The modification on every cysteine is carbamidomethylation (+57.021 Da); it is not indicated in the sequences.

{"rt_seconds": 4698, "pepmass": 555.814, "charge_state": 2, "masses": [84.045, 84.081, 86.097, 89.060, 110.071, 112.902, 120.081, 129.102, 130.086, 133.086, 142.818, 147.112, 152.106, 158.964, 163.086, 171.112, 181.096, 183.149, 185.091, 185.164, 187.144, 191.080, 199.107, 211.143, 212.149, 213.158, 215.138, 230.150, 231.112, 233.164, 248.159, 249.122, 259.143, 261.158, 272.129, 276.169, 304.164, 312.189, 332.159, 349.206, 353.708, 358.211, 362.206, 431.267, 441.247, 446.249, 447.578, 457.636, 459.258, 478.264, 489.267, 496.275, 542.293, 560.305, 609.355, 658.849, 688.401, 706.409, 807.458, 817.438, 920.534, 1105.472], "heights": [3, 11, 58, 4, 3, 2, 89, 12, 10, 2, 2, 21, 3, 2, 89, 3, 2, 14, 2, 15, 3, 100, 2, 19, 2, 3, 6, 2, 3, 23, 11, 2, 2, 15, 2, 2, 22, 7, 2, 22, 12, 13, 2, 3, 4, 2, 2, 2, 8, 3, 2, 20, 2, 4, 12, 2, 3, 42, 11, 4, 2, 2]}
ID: [Carbamyl]-FLTPLFTTK (prob. 0.99)
Elemental formula: C54H83N11O14; Source protein: Ammonium transporter Rh type A (RHAG, Q02094); Neutral mass: 1109.613 Da; Residues the ladder does not order: none
Annotation:
mz,ion
84.08,K-NH3 immonium
86.10,L/I immonium
120.08,F immonium
129.10,y(1)-H2O+
130.09,y(1)-NH3+
147.11,y(1)+
163.09,a(1)+
171.11,int TP-CO
181.10,int TP-H2O
183.15,int PL-CO
187.14,int LT-CO
191.08,b(1)+
199.11,int TP
211.14,int PL
212.15,int PL M+1
215.14,int LT
230.15,y(2)-H2O+
231.11,int FT-H2O
233.16,int LF-CO
248.16,y(2)+
249.12,int FT
261.16,int LF
276.17,a(2)+
304.16,b(2)+
312.19,int LTP
349.21,y(3)+
353.71,y(6)++
358.21,int PLF
362.21,int LFT
459.26,int TPLF
478.26,y(4)-H2O+
496.28,y(4)+
560.31,int PLFTT
609.36,y(5)+
688.40,y(6)-H2O+
706.41,y(6)+
807.46,y(7)+
920.53,y(8)+

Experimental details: The sample was sourced from Homo sapiens. Sample conditions: material: lung tissue; clinical group: adjacent non-tumor lung; method: label-free LC-MS/MS, Q Exactive, basic reversed-phase fractionation; fraction: bRPLC fraction 12. The digest was prepared with trypsin. Fragmentation technique: HCD.